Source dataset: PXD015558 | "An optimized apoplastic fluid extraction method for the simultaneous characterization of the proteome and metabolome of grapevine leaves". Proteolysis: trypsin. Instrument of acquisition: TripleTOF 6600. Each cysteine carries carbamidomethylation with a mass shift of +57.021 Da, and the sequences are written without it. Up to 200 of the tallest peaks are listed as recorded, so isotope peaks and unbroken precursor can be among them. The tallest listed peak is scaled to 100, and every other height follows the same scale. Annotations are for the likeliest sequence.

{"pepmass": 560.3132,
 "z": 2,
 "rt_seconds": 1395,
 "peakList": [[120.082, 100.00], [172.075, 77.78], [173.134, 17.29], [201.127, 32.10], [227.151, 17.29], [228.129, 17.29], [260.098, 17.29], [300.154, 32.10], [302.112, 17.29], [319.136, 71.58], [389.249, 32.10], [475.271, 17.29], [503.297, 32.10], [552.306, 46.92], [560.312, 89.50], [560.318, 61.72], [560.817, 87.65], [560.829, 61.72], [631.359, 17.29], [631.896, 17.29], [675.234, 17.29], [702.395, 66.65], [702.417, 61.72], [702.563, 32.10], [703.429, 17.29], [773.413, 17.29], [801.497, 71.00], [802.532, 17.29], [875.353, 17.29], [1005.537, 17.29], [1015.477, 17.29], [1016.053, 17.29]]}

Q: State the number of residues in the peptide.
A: 10 residues long.

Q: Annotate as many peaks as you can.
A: 389.249: y3 +NKK | 631.359: y5 +EL | 702.417: y6 +A | 801.497: y7 +V | 1005.537: y9 +GF | 503.297: y9++ | 172.075: b2 +NG | 319.136: b3 +F | 302.112: b3-NH3 | 560.312: prec++ | 300.154: VAE internal | 120.082: immonium F | 560.817: prec++ isotope | 703.429: y6 isotope

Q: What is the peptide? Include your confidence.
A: NGFVAELNKK (0.99)

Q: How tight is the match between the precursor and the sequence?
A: Computed m/z 560.3115, giving +3.1 ppm error.

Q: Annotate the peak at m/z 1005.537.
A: The ion y9 gives the peak at m/z 1005.537; it corresponds to the last 9 residues (GFVAELNKK), charge 1+.

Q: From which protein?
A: Basic secretory protease (BSP_3, A0A438FN61), residues 181 to 190 (other genes whose proteins hold it: 7).

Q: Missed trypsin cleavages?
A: 1 missed: after K9.